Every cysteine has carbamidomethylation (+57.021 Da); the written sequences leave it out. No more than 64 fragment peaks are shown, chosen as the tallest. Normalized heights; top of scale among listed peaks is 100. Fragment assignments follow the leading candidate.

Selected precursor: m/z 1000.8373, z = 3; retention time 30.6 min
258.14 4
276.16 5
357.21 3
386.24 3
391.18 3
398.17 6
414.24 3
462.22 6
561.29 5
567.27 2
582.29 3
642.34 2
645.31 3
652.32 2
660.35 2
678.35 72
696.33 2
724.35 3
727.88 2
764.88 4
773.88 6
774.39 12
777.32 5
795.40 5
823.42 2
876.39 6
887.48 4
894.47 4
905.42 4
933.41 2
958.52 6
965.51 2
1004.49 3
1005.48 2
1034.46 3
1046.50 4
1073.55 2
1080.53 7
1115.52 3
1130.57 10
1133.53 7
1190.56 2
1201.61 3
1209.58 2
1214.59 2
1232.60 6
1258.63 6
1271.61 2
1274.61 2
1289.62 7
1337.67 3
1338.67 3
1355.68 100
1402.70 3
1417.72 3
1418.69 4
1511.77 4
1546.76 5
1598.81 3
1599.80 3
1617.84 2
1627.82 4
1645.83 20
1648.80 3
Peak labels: 276.16 -> y2, 391.18 -> y3, 462.22 -> y4, 561.29 -> y5, 660.35 -> y6, 774.39 -> y7, 887.48 -> y8, 958.52 -> y9, 1073.55 -> y10, 1130.57 -> y11, 1201.61 -> y12, 1258.63 -> y13, 1355.68 -> y14, 678.35 -> y14²⁺, 727.88 -> y15²⁺, 1511.77 -> y16, 1598.81 -> y17, 357.21 -> b3, 905.42 -> b8, 1034.46 -> b9, 1133.53 -> b10, 567.27 -> b10²⁺, 1232.60 -> b11, 1289.62 -> b12, 645.31 -> b12²⁺, 1402.70 -> b13, 1546.76 -> b15, 773.88 -> b15²⁺, 1645.83 -> b16, 823.42 -> b16²⁺, 258.14 -> y2-H2O, 642.34 -> y6-H2O, 1337.67 -> y14-H2O, 1115.52 -> b10-H2O, 1214.59 -> b11-H2O, 1271.61 -> b12-H2O, 764.88 -> b15-H2O²⁺, 1627.82 -> b16-H2O, 1418.69 -> b29-H2O²⁺, 1617.84 -> a16, 398.17 -> int PGAGD, 1338.67 -> y14-H2O M+1, 1599.80 -> y17 M+1
Sequence: EVKPGYCAEVVGLSGVPGAGDAINVVADEK
Chance of being right: 99%
Elemental formula: C130H210N34O45S | Monoisotopic mass: 2999.4910 Da | Cleavages seen: 22 of 29 | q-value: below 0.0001 | Protein: Translation initiation factor IF-2 (infB, Q1DAM6) | Position in protein: 800-829

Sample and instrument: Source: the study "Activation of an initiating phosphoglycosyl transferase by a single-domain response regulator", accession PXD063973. Species of origin: Myxococcus xanthus DK 1622. Digested with trypsin. Fragmentation was carried out by HCD, with Orbitrap Exploris 480 as the instrument.